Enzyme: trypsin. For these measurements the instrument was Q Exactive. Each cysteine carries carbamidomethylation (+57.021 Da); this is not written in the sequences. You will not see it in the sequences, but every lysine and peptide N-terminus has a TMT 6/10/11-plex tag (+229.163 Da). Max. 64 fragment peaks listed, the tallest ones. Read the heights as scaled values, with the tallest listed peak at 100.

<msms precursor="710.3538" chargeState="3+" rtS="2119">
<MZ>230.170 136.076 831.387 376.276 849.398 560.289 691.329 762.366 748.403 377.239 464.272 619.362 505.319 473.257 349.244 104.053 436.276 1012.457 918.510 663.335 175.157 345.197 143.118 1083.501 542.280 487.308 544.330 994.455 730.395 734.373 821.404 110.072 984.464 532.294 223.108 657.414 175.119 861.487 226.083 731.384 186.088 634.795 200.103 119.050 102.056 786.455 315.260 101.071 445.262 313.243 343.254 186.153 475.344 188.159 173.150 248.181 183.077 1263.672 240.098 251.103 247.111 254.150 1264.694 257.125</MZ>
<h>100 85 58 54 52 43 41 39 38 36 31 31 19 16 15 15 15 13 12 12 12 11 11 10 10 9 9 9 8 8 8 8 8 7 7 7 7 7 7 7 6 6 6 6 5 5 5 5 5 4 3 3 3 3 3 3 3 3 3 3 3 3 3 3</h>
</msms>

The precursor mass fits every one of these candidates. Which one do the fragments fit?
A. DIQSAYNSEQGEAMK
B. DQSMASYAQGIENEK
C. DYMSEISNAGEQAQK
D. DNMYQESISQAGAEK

B, i.e. DQSMASYAQGIENEK.

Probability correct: 99%
Fragment assignments:
101.071 → immonium Q
102.056 → immonium E
104.053 → immonium M
136.076 → immonium Y
186.088 → internal QG
200.103 → internal AQ
223.108 → internal SY-CO
230.170 → whole tag
251.103 → internal SY
257.125 → internal AQG
345.197 → b1
376.276 → y1
445.262 → a2
473.257 → b2
487.308 → y2-H2O
505.319 → y2
532.294 → a3
542.280 → b3-H2O
560.289 → b3
619.362 → y3
663.335 → a4
691.329 → b4
730.395 → y4-H2O
731.384 → y4-NH3
734.373 → a5
748.403 → y4
762.366 → b5
821.404 → a6
831.387 → b6-H2O
849.398 → b6
861.487 → y5
918.510 → y6
984.464 → a7
994.455 → b7-H2O
1012.457 → b7
1083.501 → b8